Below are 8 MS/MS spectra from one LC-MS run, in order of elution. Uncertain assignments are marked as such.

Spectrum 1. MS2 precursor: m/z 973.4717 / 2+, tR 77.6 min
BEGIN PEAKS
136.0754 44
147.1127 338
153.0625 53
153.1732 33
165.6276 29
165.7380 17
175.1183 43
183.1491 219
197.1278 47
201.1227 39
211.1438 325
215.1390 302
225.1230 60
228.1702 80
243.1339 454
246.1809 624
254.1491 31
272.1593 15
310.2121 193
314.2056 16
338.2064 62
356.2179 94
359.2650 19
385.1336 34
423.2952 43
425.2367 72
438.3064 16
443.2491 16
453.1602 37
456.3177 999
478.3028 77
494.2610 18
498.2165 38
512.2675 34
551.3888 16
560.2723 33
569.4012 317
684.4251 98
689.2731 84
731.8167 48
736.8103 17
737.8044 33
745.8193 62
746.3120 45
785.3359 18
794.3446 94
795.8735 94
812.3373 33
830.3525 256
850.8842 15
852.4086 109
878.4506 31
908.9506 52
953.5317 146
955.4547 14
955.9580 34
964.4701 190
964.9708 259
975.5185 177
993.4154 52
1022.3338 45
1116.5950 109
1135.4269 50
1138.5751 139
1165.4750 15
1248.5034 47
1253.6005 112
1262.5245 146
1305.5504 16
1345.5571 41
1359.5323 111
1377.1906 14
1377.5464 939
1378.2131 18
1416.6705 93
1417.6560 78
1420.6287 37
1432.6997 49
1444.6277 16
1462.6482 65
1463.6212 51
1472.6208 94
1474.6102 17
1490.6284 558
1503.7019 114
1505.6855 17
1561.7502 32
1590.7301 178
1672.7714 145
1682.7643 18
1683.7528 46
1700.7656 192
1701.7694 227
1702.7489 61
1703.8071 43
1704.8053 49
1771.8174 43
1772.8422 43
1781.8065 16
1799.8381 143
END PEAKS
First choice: ELLSSYDYPGDDIPIVK plus a sodium ion in place of a proton (+21.982 Da), site not determined
ID confidence: 90%
Fragment ions: y4 = 456.3177, b12 = 1377.5464, y2 = 246.1809, b13 = 1490.6284, b2 = 243.1339, y1 = 147.1127, internal-IP = 211.1438, y5 = 569.4012, a2 = 215.1390, prec-H2O 2+ isotope = 964.9708, b7 = 830.3525, b15 isotope = 1701.7694, internal-IP-CO = 183.1491, internal-PIV = 310.2121, b15 = 1700.7656, prec-H2O 2+ = 964.4701, y14 = 1590.7301, y9 = 953.5317, b11 = 1262.5245, a15 = 1672.7714, b16 = 1799.8381, y13 = 1503.7019, y11 = 1253.6005, b12-H2O = 1359.5323, y15 2+ = 852.4086, y10 = 1116.5950, y6 = 684.4251, b13-H2O = 1472.6208, b3 = 356.2179, y14 2+ = 795.8735, y12 = 1416.6705, y2-H2O = 228.1702, b4-H2O = 425.2367, b3-H2O = 338.2064, b2-H2O = 225.1230, b8 = 993.4154, y16 2+ = 908.9506, y15 isotope = 1704.8053, imm(Y) = 136.0754, internal-IPIV = 423.2952, y15 = 1703.8071, internal-LS = 201.1227, internal-PGDDI = 498.2165, b5-H2O = 512.2675, internal-PGDD = 385.1336, b7-H2O = 812.3373, y3 = 359.2650, b15-H2O = 1682.7643, y4-H2O = 438.3064, internal-LLS = 314.2056, b4 = 443.2491, b16-H2O = 1781.8065

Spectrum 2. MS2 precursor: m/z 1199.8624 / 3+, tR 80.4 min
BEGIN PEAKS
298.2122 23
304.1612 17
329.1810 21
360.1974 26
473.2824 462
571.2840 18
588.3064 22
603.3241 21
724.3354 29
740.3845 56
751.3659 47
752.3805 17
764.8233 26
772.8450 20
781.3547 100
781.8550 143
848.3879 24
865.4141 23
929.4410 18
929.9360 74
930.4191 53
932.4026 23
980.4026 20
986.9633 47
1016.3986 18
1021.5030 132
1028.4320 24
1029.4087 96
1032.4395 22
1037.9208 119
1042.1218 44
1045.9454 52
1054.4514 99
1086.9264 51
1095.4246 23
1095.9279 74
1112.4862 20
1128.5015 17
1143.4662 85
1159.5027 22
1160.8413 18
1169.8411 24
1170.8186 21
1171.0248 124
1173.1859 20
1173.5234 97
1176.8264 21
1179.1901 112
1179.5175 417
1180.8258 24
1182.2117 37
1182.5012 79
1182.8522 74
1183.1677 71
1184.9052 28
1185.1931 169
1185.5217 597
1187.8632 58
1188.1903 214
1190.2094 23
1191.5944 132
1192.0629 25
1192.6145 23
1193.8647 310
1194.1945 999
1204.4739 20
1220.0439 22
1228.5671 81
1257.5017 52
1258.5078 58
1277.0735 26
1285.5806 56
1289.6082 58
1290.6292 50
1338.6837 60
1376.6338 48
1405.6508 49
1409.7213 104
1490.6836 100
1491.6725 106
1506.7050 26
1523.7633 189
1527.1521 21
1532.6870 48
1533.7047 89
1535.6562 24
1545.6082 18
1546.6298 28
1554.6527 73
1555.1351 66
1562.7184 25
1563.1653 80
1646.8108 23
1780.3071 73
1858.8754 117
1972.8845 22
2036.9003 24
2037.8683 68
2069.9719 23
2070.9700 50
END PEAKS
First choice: TNLEAYIANNDRDSNETDNAFGIGVNYDLGGAR plus a calcium ion in place of two protons (+37.947 Da), site not determined
ID confidence: 90%
Fragment ions: prec-NH3 3+ = 1194.1945, y5 = 473.2824, prec-H2O 3+ = 1193.8647, y15 = 1523.7633, y12 = 1191.5944, y10 = 1021.5030, y22 2+ = 1171.0248, b18 2+ = 1037.9208, y14 = 1409.7213, b18-NH3 2+ = 1029.4087, y23 2+ = 1228.5671, b28 2+ = 1563.1653, b28-NH3 2+ = 1554.6527, y13 = 1338.6837, b11 isotope = 1258.5078, y24 2+ = 1285.5806, b11 = 1257.5017, y20 isotope = 2070.9700, y7 = 751.3659, b13 2+ = 764.8233, y4 = 360.1974, y24-NH3 2+ = 1277.0735, y15-NH3 = 1506.7050, y8-NH3 = 848.3879, b9 = 1028.4320, y8 = 865.4141, y20 = 2069.9719, y6 = 588.3064, y23-NH3 2+ = 1220.0439, b3 = 329.1810, b17 2+ = 980.4026, y6-NH3 = 571.2840

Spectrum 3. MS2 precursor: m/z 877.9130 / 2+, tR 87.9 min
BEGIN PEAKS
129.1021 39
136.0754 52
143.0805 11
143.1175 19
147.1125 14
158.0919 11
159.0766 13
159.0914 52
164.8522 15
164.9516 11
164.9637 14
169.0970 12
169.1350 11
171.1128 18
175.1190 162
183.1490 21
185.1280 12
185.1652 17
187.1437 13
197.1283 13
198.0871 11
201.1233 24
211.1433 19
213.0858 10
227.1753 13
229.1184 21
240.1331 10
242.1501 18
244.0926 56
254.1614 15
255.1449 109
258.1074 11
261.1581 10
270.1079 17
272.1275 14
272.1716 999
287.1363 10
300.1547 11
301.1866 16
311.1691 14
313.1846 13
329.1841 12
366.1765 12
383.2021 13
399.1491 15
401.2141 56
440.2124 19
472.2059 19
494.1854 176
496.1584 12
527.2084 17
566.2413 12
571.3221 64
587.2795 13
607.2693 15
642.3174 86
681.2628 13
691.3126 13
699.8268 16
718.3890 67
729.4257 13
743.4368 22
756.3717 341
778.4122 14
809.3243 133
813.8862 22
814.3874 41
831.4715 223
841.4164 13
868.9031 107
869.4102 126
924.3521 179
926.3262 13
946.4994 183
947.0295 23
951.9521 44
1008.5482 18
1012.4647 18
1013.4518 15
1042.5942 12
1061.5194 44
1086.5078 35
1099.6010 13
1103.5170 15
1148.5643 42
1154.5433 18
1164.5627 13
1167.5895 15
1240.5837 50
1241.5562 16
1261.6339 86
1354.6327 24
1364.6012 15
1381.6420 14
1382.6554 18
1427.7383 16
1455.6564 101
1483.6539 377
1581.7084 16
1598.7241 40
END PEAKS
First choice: AGDIDLSDDIFGLEPR, carrying a sodium ion in place of a proton (+21.982 Da) at an undetermined site
ID confidence: 90%
Fragment ions: y2 = 272.1716, b14 = 1483.6539, y13 2+ = 756.3717, y7 = 831.4715, y8 = 946.4994, b9 = 924.3521, b5 = 494.1854, y1 = 175.1190, b8 = 809.3243, prec-H2O 2+ isotope = 869.4102, y2-NH3 = 255.1449, prec-H2O 2+ = 868.9031, a14 = 1455.6564, y11 = 1261.6339, y6 = 718.3890, y5 = 571.3221, b3 = 244.0926, y3 = 401.2141, y9 = 1061.5194, y10 = 1148.5643, y14 2+ isotope = 814.3874, internal-LS = 201.1233, y14 2+ = 813.8862, internal-DI = 229.1184, internal-GL-CO = 143.1175, internal-GL = 171.1128, y12 2+ = 699.8268, b6 = 607.2693, y2-H2O = 254.1614, y3-H2O = 383.2021, y12-NH3 2+ = 691.3126, internal-GLE = 300.1547, y1-NH3 = 158.0919, internal-IF = 261.1581

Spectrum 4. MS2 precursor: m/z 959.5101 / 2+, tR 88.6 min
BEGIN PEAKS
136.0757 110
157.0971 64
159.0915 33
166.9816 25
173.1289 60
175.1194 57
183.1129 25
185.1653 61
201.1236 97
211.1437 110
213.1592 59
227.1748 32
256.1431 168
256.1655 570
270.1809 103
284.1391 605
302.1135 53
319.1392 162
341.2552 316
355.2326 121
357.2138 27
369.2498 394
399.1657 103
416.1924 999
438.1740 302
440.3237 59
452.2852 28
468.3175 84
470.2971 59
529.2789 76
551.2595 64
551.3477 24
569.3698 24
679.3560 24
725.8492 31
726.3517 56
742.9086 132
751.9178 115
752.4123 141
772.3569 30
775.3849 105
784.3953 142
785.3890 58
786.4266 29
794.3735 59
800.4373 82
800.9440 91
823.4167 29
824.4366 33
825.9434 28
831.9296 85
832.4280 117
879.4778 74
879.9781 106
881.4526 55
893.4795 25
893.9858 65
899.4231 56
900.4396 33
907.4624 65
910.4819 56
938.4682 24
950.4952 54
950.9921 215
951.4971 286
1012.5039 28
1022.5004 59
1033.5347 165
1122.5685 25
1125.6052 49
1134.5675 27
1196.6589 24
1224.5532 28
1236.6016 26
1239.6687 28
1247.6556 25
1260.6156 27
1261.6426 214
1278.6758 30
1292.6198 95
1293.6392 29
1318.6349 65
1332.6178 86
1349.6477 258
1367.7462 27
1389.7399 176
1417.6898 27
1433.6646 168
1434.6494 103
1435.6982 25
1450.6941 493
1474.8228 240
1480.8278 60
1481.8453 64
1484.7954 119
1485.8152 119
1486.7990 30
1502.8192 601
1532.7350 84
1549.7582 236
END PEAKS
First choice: VGVIVTGGNVDLDKLPWN with a sodium ion in place of a proton (+21.982 Da) (unlocalised)
ID confidence: 90%
Fragment ions: y3 = 416.1924, internal-PW = 284.1391, b15 = 1502.8192, b3 = 256.1655, y13 = 1450.6941, b4 = 369.2498, a4 = 341.2552, prec-NH3 2+ isotope = 951.4971, y12 = 1349.6477, a15 = 1474.8228, y14 = 1549.7582, prec-NH3 2+ = 950.9921, b13 = 1261.6426, b14 = 1389.7399, internal-PW-CO = 256.1431, y13-NH3 = 1433.6646, y2 = 319.1392, b15-H2O 2+ = 742.9086, b15-NH3 = 1485.8152, b15-H2O = 1484.7954, y15 2+ isotope = 832.4280, b15 2+ = 751.9178, internal-LP = 211.1437, y14 2+ = 775.3849, y3-NH3 = 399.1657, internal-GVI = 270.1809, internal-VT = 201.1236, y11 = 1292.6198, b16 2+ isotope = 800.9440, y12-NH3 = 1332.6178, y15 2+ = 831.9296, y14-NH3 = 1532.7350, b5 = 468.3175, b16 2+ = 800.4373, y4 = 529.2789, b10-NH3 = 879.4778, y7 = 907.4624, b2 = 157.0971, internal-VI-CO = 185.1653, internal-VT-CO = 173.1289, y6 = 794.3735, y8 = 1022.5004, a5 = 440.3237, internal-VI = 213.1592, y16 2+ = 881.4526, prec-H2O 2+ = 950.4952, y2-NH3 = 302.1135, imm(W) = 159.0915, y13 2+ = 725.8492, y15-NH3 2+ = 823.4167, internal-VT-H2O = 183.1129, b17 2+ = 893.4795, b6-H2O = 551.3477, b6 = 569.3698

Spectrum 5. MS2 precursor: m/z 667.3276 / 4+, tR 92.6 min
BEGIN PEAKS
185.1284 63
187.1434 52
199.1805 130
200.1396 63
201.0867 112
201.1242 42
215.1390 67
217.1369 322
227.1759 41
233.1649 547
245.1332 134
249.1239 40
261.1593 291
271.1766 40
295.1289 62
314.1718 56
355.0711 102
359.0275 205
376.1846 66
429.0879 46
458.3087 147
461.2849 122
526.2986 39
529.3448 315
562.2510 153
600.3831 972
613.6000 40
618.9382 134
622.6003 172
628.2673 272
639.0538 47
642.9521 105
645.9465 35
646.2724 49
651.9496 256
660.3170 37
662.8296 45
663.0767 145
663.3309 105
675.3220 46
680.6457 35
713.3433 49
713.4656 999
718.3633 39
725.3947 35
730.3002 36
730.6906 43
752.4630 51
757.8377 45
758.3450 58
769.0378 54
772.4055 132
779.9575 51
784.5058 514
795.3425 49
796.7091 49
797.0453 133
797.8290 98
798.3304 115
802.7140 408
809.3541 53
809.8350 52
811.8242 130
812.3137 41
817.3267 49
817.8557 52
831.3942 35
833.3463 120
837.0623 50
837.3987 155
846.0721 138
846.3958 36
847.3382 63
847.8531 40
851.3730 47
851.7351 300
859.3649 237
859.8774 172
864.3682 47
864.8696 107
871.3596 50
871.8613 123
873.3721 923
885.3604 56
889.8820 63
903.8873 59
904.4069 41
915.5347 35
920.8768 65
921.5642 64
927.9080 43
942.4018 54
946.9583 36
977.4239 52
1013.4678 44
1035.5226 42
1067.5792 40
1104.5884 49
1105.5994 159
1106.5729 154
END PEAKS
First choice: IFTDEVAQSVSIGECQHAIAAGLIR with a calcium ion in place of two protons (+37.947 Da); the site is not settled
ID confidence: 40%
Fragment ions: y7 = 713.4656, y6 = 600.3831, a2 = 233.1649, y8 = 784.5058, y23 3+ = 802.7140, y5 = 529.3448, y24 3+ = 851.7351, b2 = 261.1593, y4 = 458.3087, prec-NH3 4+ = 663.0767, y9 2+ = 461.2849, prec-NH3 4+ isotope = 663.3309, y9 = 921.5642, y22 3+ = 769.0378, b18 2+ = 977.4239, y24 4+ = 639.0538, prec-H2O 4+ = 662.8296, y21 3+ = 730.6906, y2-NH3 = 271.1766, y12 2+ = 660.3170

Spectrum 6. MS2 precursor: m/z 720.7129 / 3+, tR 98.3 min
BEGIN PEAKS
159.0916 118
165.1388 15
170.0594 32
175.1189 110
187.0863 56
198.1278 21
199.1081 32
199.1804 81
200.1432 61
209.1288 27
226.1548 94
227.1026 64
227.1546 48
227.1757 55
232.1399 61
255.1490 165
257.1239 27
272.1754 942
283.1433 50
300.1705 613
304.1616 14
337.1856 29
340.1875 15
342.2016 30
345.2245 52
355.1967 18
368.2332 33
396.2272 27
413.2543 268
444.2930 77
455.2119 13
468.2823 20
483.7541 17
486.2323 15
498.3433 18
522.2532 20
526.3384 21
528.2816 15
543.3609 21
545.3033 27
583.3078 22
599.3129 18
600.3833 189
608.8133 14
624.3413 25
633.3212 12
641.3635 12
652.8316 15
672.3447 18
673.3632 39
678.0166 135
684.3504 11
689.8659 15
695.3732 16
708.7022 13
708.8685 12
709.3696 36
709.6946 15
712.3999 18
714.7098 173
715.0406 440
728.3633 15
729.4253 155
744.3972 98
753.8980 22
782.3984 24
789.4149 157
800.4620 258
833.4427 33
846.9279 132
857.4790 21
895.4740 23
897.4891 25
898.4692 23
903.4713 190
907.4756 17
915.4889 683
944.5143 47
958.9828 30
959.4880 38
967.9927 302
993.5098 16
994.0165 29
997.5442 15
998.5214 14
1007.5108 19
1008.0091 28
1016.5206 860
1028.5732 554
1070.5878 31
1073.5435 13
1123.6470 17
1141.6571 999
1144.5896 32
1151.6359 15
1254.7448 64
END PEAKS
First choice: unidentified

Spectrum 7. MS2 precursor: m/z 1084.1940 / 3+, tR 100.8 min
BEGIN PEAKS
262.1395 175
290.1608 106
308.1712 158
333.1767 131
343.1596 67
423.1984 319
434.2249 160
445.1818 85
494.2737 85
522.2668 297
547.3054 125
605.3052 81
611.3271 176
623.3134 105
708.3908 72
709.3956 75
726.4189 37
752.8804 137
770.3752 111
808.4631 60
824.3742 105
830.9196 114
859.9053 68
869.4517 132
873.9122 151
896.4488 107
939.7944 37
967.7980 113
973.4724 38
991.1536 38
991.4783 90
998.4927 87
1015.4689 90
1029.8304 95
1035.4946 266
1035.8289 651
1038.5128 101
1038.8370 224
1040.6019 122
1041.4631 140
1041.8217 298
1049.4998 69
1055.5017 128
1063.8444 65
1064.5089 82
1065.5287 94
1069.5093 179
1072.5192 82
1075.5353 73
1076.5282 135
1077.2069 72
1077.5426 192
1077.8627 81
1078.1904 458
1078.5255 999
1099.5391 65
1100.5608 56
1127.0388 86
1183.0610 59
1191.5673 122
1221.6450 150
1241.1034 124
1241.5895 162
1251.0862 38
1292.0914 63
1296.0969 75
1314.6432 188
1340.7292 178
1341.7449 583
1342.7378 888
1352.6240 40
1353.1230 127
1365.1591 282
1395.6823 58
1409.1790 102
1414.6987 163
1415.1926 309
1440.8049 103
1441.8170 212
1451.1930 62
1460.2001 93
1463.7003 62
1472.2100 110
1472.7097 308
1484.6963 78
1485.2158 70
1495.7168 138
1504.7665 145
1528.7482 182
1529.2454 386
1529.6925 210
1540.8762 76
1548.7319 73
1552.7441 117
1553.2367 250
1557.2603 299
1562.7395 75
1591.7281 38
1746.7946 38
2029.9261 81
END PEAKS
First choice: HGLDVTFVETPWGEGVPADRFEEILTADK with a sodium ion in place of a proton (+21.982 Da) (unlocalised)
ID confidence: 90%
Fragment ions: prec-NH3 3+ = 1078.5255, prec-H2O 3+ = 1078.1904, y27 2+ isotope = 1529.2454, b4 = 423.1984, y25 2+ isotope = 1415.1926, y26 2+ isotope = 1472.7097, y28 2+ = 1557.2603, b5 = 522.2668, y24 2+ = 1365.1591, b28 2+ isotope = 1553.2367, y23 2+ = 1314.6432, y27 2+ = 1528.7482, y10 2+ = 611.3271, y2 = 262.1395, y25 2+ = 1414.6987, y4 = 434.2249, b3 = 308.1712, b16 2+ = 873.9122, y10 = 1221.6450, y13 = 1504.7665, y13 2+ = 752.8804, y19 2+ = 1076.5282, b8 = 869.4517, y3 = 333.1767, y5 = 547.3054, y22 2+ = 1241.1034, y21 2+ = 1191.5673, b28 2+ = 1552.7441, y15 2+ = 830.9196, b7 = 770.3752, y26 2+ = 1472.2100, b3-H2O = 290.1608, b6 = 623.3134, b15 2+ = 824.3742, b25 2+ = 1409.1790, y28 3+ = 1038.5128, b19 2+ = 1015.4689, b9 = 998.4927, y20 2+ = 1127.0388, a5 = 494.2737, b6-H2O = 605.3052, b19 = 2029.9261, b23 2+ = 1296.0969, y28-NH3 2+ = 1548.7319, b10 = 1099.5391, b26-NH3 2+ = 1451.1930, y26-NH3 2+ = 1463.7003, y21-NH3 2+ = 1183.0610, b24 2+ = 1352.6240, b16 = 1746.7946

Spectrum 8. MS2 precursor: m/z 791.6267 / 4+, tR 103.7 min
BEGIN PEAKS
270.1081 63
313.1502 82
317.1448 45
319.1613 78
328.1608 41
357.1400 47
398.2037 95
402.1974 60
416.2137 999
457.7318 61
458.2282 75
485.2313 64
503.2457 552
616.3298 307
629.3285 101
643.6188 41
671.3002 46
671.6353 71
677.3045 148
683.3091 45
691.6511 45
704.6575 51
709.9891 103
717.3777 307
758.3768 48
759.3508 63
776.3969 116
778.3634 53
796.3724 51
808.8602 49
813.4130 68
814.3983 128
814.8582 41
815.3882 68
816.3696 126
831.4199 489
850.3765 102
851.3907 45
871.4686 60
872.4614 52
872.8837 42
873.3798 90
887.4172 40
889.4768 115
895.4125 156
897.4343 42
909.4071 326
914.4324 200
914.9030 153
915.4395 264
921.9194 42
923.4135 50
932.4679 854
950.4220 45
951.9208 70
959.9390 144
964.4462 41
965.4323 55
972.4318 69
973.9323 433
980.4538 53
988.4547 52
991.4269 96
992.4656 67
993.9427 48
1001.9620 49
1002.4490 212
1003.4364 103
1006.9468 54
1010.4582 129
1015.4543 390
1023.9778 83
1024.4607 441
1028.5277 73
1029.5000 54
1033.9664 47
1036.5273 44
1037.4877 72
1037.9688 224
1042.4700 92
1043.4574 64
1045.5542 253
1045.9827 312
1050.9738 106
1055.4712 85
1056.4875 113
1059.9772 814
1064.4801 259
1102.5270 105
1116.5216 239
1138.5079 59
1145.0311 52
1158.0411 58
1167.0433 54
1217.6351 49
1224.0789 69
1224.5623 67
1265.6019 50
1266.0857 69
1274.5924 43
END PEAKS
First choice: TTQAQVFLFPSTGTGGWETAITNTLSPGDK with a calcium ion in place of two protons (+37.947 Da) (unlocalised)
ID confidence: 90%
Fragment ions: y4 = 416.2137, y9 = 932.4679, y5 = 503.2457, y8 = 831.4199, y6 = 616.3298, y7 = 717.3777, y9-NH3 = 915.4395, y21 2+ = 1064.4801, y10 = 1045.5542, y8-NH3 = 814.3983, b7 = 776.3969, b8 = 889.4768, b6 = 629.3285, y4-H2O = 398.2037, y21-H2O 2+ = 1055.4712, b3-H2O = 313.1502, y3 = 319.1613, y9-NH3 2+ = 458.2282, y10-NH3 = 1028.5277, y19 2+ = 972.4318, y8-H2O = 813.4130, y5-H2O = 485.2313, internal-PGD = 270.1081, y9-H2O 2+ = 457.7318, b8-H2O = 871.4686, b4 = 402.1974, y20-H2O 2+ = 1006.9468, y12 = 1217.6351, b7-H2O = 758.3768, internal-SPGD = 357.1400, internal-TNT = 317.1448, y18 2+ = 921.9194, internal-QAQ = 328.1608

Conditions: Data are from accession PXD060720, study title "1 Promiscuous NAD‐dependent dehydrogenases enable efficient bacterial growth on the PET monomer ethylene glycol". The material is from Paracoccus denitrificans SD1. Sample details: material: cells. Peptides were produced with trypsin as the protease. Fragmentation by HCD; spectra measured on Orbitrap Exploris 480.